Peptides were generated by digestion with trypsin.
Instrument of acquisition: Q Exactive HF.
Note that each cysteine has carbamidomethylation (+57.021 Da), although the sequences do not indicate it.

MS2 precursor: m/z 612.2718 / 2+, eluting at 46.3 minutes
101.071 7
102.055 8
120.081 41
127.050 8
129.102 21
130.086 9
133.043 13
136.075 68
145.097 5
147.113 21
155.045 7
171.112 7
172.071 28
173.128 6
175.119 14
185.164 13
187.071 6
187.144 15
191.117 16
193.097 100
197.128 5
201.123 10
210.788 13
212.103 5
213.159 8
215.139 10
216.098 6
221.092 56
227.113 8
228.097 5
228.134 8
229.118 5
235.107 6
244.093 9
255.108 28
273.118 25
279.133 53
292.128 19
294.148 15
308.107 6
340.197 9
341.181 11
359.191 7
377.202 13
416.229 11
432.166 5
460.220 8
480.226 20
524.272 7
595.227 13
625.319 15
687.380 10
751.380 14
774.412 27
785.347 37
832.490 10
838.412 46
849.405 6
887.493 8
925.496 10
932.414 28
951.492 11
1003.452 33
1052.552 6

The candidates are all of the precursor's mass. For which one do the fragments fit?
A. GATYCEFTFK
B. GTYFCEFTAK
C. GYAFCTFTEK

Choice C (GYAFCTFTEK). Matched b and y ion counts: 1 for A, 1 for B and 9 for C.

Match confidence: confident, 99%
Interpreted peaks: {"102.055": "imm E", "120.081": "imm F", "129.102": "y1-H2O", "130.086": "y1-NH3", "133.043": "imm C(cam)", "136.075": "imm Y", "147.113": "y1", "193.097": "a2", "221.092": "b2", "235.107": "int YA", "292.128": "b3", "308.107": "int FC", "359.191": "y3-H2O", "377.202": "y3", "524.272": "y4", "625.319": "y5", "785.347": "y6", "932.414": "y7", "1003.452": "y8"}